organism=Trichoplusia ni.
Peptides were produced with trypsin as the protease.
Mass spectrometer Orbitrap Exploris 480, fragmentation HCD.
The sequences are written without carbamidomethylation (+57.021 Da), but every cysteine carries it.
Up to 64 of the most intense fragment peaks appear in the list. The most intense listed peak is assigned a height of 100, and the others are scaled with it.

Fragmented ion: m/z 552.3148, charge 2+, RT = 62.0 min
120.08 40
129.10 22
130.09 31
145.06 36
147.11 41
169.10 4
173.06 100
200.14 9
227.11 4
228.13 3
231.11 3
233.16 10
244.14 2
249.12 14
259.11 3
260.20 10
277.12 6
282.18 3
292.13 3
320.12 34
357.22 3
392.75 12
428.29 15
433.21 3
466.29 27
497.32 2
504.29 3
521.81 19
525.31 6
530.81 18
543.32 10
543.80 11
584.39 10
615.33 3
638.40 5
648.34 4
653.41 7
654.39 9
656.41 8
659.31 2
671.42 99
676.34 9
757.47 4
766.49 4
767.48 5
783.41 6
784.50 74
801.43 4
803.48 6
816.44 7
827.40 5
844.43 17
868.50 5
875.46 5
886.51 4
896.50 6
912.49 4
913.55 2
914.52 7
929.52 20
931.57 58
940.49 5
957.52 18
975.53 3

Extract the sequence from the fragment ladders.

The uncharged mass of the precursor at m/z 552.3148 (2+) is 1102.615 Da.

y ions, from the C-terminus, starting at water plus a proton (19.018):
y1 147.11: +128.09 = K
y2 260.20: +113.09 = L/I
y4 428.29: +168.09 = a gap (could be A + P, in either order)
y5 584.39: +156.10 = R
y6 671.42: +87.03 = S
y7 784.50: +113.08 = L/I
y8 931.57: +147.07 = F
Intact peptide (MH+) less the final y ion: 172.05 = a gap (could be D + G, in either order)

b series, N-terminal end first, starting from the mass of a proton (1.007):
b(n) 173.06: +172.05 = a gap (could be D + G, in either order)
b(n) 320.12: +147.06 = F
b(n) 433.21: +113.09 = L/I
b(n) 676.34: +243.13 = a gap (could be D + K, or R + S, in either order)
b(n) 844.43: +168.09 = a gap (could be A + P, in either order)
b(n) 957.52: +113.09 = L/I
Subtracting water and the last b ion from MH+: 128.09 = K

So far the sequence reads [gap 172.05]FLSR[gap 168.09]LK, with masses in place of the unread parts. L stands for leucine or isoleucine, which have the same mass.

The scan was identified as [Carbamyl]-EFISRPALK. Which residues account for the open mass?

- [Carbamyl]-E: calculated 172.048, observed 172.05
- PA: calculated 168.090, observed 168.09
The peptide's calculated mass is 1102.613 Da.

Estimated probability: 90%
Peak assignments:
120.08  Imm-F
129.10  y1-H2O
130.09  y1-NH3
145.06  a1
147.11  y1
169.10  int. PA
173.06  b1
244.14  int. SR
260.20  y2
282.18  int. PAL
292.13  a2
320.12  b2
357.22  int. ISR
392.75  y7^2+
428.29  y4
433.21  b3
466.29  y8^2+
504.29  int. FISR
543.80  precursor-NH3^2+
584.39  y5
648.34  a5
653.41  y6-H2O
654.39  y6-NH3
659.31  b5-NH3
671.42  y6
676.34  b5
766.49  y7-H2O
767.48  y7-NH3
784.50  y7
816.44  a7
827.40  b7-NH3
844.43  b7
913.55  y8-H2O
929.52  a8
931.57  y8
940.49  b8-NH3
957.52  b8